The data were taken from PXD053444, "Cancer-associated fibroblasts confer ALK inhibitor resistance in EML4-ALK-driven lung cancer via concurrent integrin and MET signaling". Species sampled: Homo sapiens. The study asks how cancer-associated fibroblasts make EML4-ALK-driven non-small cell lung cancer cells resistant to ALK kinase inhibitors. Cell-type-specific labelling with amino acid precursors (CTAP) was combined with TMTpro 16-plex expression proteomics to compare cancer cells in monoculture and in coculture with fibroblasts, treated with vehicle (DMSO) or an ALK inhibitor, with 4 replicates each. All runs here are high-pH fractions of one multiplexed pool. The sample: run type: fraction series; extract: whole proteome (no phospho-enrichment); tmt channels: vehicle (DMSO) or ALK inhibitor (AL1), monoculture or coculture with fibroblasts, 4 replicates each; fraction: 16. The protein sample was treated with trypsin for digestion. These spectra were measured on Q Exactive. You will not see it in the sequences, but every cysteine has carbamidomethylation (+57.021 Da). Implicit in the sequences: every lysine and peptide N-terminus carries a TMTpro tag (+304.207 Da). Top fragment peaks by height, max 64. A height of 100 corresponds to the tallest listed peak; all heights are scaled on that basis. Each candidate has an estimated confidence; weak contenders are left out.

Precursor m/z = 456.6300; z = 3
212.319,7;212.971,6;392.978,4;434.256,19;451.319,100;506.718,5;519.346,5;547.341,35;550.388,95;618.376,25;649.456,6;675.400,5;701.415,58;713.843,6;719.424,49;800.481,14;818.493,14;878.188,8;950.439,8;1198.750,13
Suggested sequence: EIATVVK
Confidence: 99%
Competing matches: n/a
PTMs: only the fixed ones; Elemental formula: C50[13C]14H112N10[15N]4O17; Precursor mass error: +0.1 ppm; Share of listed intensity explained: 87%; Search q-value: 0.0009; Protein match: Aspartate aminotransferase, mitochondrial (GOT2, P00505); Species: Homo sapiens; Order taken from the database: none
Identified fragments: 451.319 (y1); 550.388 (y2); 701.415 (b4-H2O); 719.424 (b4); 547.341 (b2); 618.376 (b3); 434.256 (b1); 800.481 (b5-H2O); 818.493 (b5); 649.456 (y3); 519.346 (a2)